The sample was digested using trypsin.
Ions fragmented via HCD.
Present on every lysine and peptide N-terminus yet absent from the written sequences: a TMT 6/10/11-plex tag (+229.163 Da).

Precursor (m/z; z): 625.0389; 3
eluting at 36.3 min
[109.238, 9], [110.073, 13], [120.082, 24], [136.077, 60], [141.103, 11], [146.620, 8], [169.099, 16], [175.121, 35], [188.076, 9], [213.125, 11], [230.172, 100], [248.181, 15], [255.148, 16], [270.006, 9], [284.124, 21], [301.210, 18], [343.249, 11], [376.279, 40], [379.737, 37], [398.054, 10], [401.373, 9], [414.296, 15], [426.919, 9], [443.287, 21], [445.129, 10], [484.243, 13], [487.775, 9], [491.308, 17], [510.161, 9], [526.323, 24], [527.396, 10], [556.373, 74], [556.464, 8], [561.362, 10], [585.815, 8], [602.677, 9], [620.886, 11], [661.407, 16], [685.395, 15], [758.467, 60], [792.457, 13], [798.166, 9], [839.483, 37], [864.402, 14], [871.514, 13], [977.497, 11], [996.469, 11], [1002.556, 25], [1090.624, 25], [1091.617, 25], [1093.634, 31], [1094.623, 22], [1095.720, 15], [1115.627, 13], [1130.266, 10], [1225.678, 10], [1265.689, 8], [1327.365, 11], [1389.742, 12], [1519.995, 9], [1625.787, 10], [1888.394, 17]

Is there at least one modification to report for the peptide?
Nope.

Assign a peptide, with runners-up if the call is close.
GGVIPGEYIPAVDK
Conf.: 0.99

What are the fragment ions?
imm(Y) 136.077 | cleaved tag 230.172 | int(PGE) 284.124 | y1 376.279 | y5 2+ 379.737 | b3 443.287 | y2 491.308 | b4 556.373 | y4 661.407 | y5 758.467 | b7 839.483 | b8 1002.556 | b9 1115.627

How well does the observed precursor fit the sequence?
The calculated m/z comes out at 625.0327, for an error of +9.9 ppm.